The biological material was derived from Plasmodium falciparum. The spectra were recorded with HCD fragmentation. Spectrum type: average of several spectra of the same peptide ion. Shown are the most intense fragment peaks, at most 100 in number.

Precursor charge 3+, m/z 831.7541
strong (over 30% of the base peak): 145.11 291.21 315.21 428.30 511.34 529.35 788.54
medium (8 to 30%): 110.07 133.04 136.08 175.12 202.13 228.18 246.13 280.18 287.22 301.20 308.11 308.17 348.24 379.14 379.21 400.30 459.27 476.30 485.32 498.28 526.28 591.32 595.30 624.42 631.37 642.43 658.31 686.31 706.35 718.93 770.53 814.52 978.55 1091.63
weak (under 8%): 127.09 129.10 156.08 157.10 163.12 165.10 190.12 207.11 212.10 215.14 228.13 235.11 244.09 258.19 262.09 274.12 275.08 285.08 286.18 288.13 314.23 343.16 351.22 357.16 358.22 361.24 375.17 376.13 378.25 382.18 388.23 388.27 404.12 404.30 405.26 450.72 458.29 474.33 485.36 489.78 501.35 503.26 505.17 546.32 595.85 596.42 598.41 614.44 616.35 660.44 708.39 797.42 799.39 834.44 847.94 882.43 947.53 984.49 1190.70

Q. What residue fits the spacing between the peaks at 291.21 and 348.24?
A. The interval measures 57.03 and matches glycine (G), residue mass 57.02.

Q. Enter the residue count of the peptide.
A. A total of 17 residues.

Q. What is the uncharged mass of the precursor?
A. Neutral mass = 3 × (m/z − 1.00728) = 2492.240 Da.

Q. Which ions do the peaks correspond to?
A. [(145.11, "intact tag"), (291.21, "y1"), (348.24, "y2"), (308.17, "b1"), (476.30, "y3"), (459.27, "y3-NH3"), (526.28, "b3"), (591.32, "y4"), (686.31, "b4"), (706.35, "y5"), (379.21, "b2"), (978.55, "y6"), (133.04, "imm C(cam)"), (498.28, "a3"), (136.08, "imm Y"), (1091.63, "y7"), (280.18, "a1"), (379.14, "int(AFC(+57.02))"), (658.31, "a4"), (458.29, "y3-H2O"), (489.78, "y6(2+)"), (847.94, "y12(2+)"), (799.39, "b5"), (546.32, "y7(2+)"), (404.12, "int(C(+57.02)NE)"), (595.85, "y8(2+)"), (1190.70, "y8"), (505.17, "int(TC(+57.02)NE)"), (503.26, "int(K(+144.10)DD)"), (797.42, "y11(2+)"), (708.39, "y10-H2O(2+)"), (616.35, "int(IK(+144.10)DD)"), (357.16, "int(C(+57.02)IT-H2O)"), (375.17, "int(C(+57.02)IT)"), (376.13, "int(TC(+57.02)N)"), (882.43, "b6-H2O"), (351.22, "a2"), (984.49, "y14(2+)"), (343.16, "int(NEV)"), (485.36, "int(VIK(+144.10))")]

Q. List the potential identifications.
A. (+144.10)-YAFC(+57.02)ITC(+57.02)NEVIK(+144.10)DDQGK(+144.10) (0.99)

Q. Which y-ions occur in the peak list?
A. y1, y2, y3, y4, y5, y6, y7, y8, y11, y12 and y14.

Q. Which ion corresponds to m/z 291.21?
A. The annotation at m/z 291.21 is y1, which stands for the last residue (K), charge 1+.